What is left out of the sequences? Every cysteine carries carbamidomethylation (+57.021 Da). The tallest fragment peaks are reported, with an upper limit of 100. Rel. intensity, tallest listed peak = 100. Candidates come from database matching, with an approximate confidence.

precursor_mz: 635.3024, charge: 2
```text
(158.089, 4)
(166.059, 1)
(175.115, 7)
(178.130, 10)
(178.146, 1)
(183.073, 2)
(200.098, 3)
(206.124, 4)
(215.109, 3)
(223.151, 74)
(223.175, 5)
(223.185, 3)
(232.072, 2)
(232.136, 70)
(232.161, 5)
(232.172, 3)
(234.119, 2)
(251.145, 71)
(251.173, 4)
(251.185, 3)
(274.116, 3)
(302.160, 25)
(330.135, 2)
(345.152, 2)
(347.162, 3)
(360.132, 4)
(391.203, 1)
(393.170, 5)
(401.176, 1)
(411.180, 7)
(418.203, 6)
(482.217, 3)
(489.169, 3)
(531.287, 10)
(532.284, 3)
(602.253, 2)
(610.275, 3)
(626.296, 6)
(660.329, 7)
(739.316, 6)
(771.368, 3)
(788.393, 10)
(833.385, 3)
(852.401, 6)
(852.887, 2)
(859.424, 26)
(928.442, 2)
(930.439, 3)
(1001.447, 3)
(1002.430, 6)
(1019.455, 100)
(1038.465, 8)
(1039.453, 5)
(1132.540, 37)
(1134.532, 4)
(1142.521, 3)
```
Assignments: y(4) at 418.203; y(5) at 531.287; y(6) at 660.329; y(7) at 788.393; y(8) at 859.424; y(9) at 1019.455; y(10) at 1132.540; b(3) at 411.180; b(4) at 482.217; b(5) at 610.275; b(6) at 739.316; b(7) at 852.401; b(9) at 1038.465; y(4)-NH3 at 401.176; y(7)-NH3 at 771.368; y(9)-H2O at 1001.447; y(9)-NH3 at 1002.430; b(3)-H2O at 393.170; precursor-H2O^2+ at 626.296; internal-CA at 232.072; internal-CAQ at 360.132
Peptide: HLCAQELADGR
Confidence in the match: 99%
Formula: C51H84N18O18S
Theoretical neutral mass: 1268.5932 Da
Precursor error: -2.3 ppm
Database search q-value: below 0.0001
Species: Ruegeria pomeroyi

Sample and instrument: Species in the dataset: Alteromonas macleodii and Ruegeria pomeroyi DSS-3. Recorded for this sample: strain: DSS-3; material: cells; medium: acetate. For digestion, trypsin was used. Spectra were acquired on Orbitrap Fusion.